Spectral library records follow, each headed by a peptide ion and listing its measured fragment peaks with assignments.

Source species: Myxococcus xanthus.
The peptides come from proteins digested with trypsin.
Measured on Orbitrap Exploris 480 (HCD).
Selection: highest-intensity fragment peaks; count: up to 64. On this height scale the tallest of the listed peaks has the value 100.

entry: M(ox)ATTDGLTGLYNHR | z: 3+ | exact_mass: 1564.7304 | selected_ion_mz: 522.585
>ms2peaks
* [254.149, 9] = int(GLT-H2O)
* [258.146, 7]
* [262.151, 44]
* [269.124, 17]
* [272.161, 6] = int(GLT)
* [274.103, 9] = int(TDG)
* [277.154, 12]
* [278.153, 8]
* [287.135, 7]
* [295.145, 9] = y4++
* [311.173, 7]
* [312.178, 12] = y2
* [314.153, 21]
* [329.183, 10]
* [351.685, 8] = y5++
* [363.168, 9]
* [365.184, 14]
* [368.192, 7]
* [377.180, 9]
* [380.198, 18] = y6++
* [382.208, 12]
* [400.217, 9]
* [403.232, 16]
* [426.221, 25] = y3
* [427.217, 5]
* [430.722, 23] = y7++
* [436.221, 19]
* [448.215, 25]
* [450.234, 7]
* [495.249, 7]
* [499.298, 6]
* [501.252, 12] = parent-CH4SO+++
* [501.584, 12] = parent-CH4SO+++ isotope
* [514.288, 10]
* [515.774, 10] = y9++
* [529.223, 10] = b6-CH4SO
* [547.283, 64]
* [551.248, 27]
* [573.287, 8] = y10++
* [589.282, 55] = y4
* [618.853, 6]
* [623.813, 6] = y11++
* [624.309, 9] = y11++ isotope
* [642.309, 9] = b7-CH4SO
* [646.352, 63]
* [674.335, 9] = y12++
* [702.367, 14] = y5
* [714.311, 97]
* [717.389, 52]
* [759.389, 58] = y6
* [769.355, 47]
* [800.384, 7]
* [804.420, 83]
* [805.440, 24]
* [817.426, 6]
* [827.396, 62]
* [860.435, 40] = y7
* [896.413, 7]
* [914.427, 100]
* [917.502, 6]
* [924.408, 6]
* [932.415, 27]
* [1030.551, 6] = y9
* [1145.564, 6] = y10
$$$$
Posterior probability: 0.99